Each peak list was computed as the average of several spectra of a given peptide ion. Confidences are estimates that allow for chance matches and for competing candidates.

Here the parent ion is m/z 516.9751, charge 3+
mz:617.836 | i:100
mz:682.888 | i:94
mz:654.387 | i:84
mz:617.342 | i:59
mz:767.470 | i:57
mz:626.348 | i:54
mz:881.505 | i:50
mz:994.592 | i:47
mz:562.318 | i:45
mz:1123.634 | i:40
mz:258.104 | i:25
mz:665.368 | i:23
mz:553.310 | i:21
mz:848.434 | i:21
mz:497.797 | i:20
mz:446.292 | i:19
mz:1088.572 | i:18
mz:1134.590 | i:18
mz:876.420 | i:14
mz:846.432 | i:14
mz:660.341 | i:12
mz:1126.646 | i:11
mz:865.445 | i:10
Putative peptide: AILQELNLHASVLK, probability 99%
Molecular formula: C70H121N19O20 | Calculated mass: 1547.9035 Da | Intensity explained: 83%
Assignments:
  617.836 y11-NH3++
  682.888 y12++
  654.387 y6
  617.342 y11-H2O++
  767.470 y7
  626.348 y11++
  881.505 y8
  994.592 y9
  562.318 y10++
  1123.634 y10
  258.104 internal QE
  553.310 y10-H2O++
  497.797 y9++
  446.292 y4

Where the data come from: The sample was prepared from Zea mays. Fragmentation = CID.